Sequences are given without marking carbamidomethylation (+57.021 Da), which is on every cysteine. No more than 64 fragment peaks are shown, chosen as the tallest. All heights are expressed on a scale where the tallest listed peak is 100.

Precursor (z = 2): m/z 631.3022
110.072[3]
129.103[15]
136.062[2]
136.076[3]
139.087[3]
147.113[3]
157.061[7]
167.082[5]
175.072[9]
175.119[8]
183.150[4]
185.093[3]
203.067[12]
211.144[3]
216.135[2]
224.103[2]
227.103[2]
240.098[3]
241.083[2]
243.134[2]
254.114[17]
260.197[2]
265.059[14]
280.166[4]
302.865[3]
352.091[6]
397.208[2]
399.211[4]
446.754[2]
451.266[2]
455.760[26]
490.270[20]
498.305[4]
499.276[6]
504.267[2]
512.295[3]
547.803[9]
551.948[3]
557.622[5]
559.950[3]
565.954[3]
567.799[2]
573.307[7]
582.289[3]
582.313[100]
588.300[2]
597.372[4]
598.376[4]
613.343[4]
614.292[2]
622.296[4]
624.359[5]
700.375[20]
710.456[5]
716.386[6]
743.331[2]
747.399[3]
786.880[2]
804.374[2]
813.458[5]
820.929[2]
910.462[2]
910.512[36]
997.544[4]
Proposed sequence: S[+79.9663]PSPISTLSHR - confident, 99%
Formula: C50H85N16O20P | Theoretical neutral mass: 1260.5864 Da | Precursor error: +2.8 ppm | Explained intensity: 66% | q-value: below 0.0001 | Protein match: Metabotropic glutamate receptor 5 (GRM5, P41594) | Organism: Homo sapiens
Ion assignments:
immonium H: 110.07
b2-H3PO4: 167.08
y1: 175.12
int(PI-CO): 183.15
int(PS): 185.09
int(PI): 211.14
b3-H3PO4: 254.11
b2: 265.06
b3: 352.09
y3: 399.21
y8-H2O++: 446.75
y8++: 455.76
y9-H2O++: 490.27
y9++: 499.28
y4: 512.30
y10++: 547.80
prec-H3PO4++: 582.31
y5: 613.34
prec-H2O++: 622.30
y6: 700.38
y7: 813.46
y8: 910.51
y9: 997.54

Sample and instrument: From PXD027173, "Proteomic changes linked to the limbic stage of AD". Sample species: Homo sapiens. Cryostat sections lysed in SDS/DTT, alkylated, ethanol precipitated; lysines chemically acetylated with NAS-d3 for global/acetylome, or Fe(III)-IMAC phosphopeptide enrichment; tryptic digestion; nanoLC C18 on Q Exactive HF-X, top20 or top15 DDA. Sample conditions: material: brain tissue, entorhinal cortex; clinical group: Alzheimer's disease (Braak stage III-IV); extract: Fe(III)-IMAC phosphopeptide enrichment. Protease: trypsin. The technique used to fragment the peptides was HCD.